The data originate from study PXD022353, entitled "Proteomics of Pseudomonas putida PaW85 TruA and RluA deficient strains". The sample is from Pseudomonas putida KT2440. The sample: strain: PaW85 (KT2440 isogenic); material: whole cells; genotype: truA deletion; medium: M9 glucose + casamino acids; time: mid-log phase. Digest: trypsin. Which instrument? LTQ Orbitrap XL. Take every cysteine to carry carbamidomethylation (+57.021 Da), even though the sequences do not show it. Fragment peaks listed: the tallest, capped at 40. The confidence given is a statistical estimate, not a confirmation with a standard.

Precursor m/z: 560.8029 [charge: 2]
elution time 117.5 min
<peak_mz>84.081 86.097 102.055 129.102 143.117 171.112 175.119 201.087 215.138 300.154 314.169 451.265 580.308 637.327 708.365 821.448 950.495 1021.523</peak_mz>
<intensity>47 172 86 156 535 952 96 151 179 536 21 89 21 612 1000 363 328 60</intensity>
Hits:
1. VAEIAGEYLR: 0.99
Chemical formula: C50H81N13O16; Theoretical neutral mass: 1119.5924 Da; Error: -1.0 ppm; Share of listed intensity explained: 93%; Bond coverage: 8 of 9; Protein match: Single-stranded DNA-binding protein (ssb, Q88QK5); Location: 63-72; Precursor neutral mass: 1119.591 Da
Identified fragments:
| m/z | ion |
|---|---|
| 86.097 | immonium L/I |
| 102.055 | immonium E |
| 143.117 | a2 |
| 171.112 | b2 |
| 175.119 | y1 |
| 201.087 | internal AE |
| 300.154 | b3 |
| 314.169 | internal AEI |
| 451.265 | y3 |
| 580.308 | y4 |
| 637.327 | y5 |
| 708.365 | y6 |
| 821.448 | y7 |
| 950.495 | y8 |
| 1021.523 | y9 |